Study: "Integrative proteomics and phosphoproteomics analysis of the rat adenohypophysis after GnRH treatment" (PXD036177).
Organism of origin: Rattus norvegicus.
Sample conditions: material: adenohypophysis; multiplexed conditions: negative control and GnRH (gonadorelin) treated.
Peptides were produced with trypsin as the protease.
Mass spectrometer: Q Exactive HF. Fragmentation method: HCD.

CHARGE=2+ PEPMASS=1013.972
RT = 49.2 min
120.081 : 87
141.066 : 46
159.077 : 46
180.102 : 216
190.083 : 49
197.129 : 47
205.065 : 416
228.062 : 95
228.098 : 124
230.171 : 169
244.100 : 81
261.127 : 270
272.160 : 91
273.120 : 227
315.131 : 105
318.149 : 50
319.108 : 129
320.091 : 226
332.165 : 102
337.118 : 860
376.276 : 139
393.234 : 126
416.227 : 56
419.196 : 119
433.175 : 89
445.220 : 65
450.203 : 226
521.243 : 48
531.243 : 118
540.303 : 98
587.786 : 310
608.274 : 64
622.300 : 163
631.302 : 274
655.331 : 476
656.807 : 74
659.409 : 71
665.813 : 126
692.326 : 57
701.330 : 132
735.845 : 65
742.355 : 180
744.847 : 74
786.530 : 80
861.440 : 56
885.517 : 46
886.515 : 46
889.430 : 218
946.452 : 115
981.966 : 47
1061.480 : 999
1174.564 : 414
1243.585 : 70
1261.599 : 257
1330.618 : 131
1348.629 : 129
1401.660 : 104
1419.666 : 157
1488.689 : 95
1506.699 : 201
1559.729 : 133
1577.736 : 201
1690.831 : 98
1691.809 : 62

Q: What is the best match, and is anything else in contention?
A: (tmt)-YFDSFGDLSSASAIM(ox)GN
Probability: 0.99

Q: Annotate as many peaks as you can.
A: 120.081 [imm. F], 141.066 [int(SA-H2O)], 159.077 [int(SA)], 190.083 [y2], 205.065 [int(M(ox)G)], 230.171 [whole tag], 261.127 [int(IM(ox))], 272.160 [int(SAI)], 273.120 [y3-CH4SO], 318.149 [int(IM(ox)G)], 319.108 [y3-H2O], 320.091 [y3-NH3], 332.165 [int(AIM(ox))], 337.118 [y3], 393.234 [b1], 419.196 [int(SAIM(ox))], 433.175 [y4-NH3], 450.203 [y4], 521.243 [y5], 540.303 [b2], 608.274 [y6], 655.331 [b3], 861.440 [a5], 889.430 [b5], 946.452 [b6], 981.966 [p-CH4SO++], 1061.480 [b7], 1174.564 [b8], 1243.585 [b9-H2O], 1261.599 [b9], 1330.618 [b10-H2O], 1348.629 [b10], 1401.660 [b11-H2O], 1419.666 [b11], 1488.689 [b12-H2O], 1506.699 [b12], 1559.729 [b13-H2O], 1577.736 [b13], 1690.831 [b14]

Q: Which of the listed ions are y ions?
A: y2, y3, y4, y5 and y6.

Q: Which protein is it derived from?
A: Hemoglobin subunit beta-1 (Hbb, P02091), residues 42 to 58; number of other genes with the same peptide: 1.

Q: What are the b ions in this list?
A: b1, b2, b3, b5, b6, b7, b8, b9, b10, b11, b12, b13 and b14.